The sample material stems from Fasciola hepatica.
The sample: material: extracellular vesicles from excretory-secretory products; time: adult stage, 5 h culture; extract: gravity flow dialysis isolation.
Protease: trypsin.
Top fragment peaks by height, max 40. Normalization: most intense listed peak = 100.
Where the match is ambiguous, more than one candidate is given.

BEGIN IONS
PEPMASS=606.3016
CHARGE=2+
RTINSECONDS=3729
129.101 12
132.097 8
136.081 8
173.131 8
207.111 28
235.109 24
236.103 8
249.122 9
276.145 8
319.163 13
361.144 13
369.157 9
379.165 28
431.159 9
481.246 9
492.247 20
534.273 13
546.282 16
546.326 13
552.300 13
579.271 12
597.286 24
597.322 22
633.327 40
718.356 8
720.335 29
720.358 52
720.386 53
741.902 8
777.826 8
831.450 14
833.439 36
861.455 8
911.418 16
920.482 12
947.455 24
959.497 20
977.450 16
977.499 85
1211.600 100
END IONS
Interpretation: SFGSLSSLNSGR (fairly confident, 90%)
Molecular formula: C50H82N16O19
Mass error: -4.6 ppm
Intensity explained: 55%
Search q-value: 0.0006
Protein match: PDZ domain-containing protein (D915_003152, A0A4E0RGK2)
Residues: 23-34
Species: Fasciola hepatica
Precursor neutral mass: 1210.589 Da
Peak assignments: 633.327 is y6, 720.358 is y7, 833.439 is y8, 920.482 is y9, 977.499 is y10, 235.109 is b2, 379.165 is b4, 492.247 is b5, 579.271 is b6, 959.497 is y10-18, 361.144 is b4-18, 207.111 is a2, 1211.600 is parent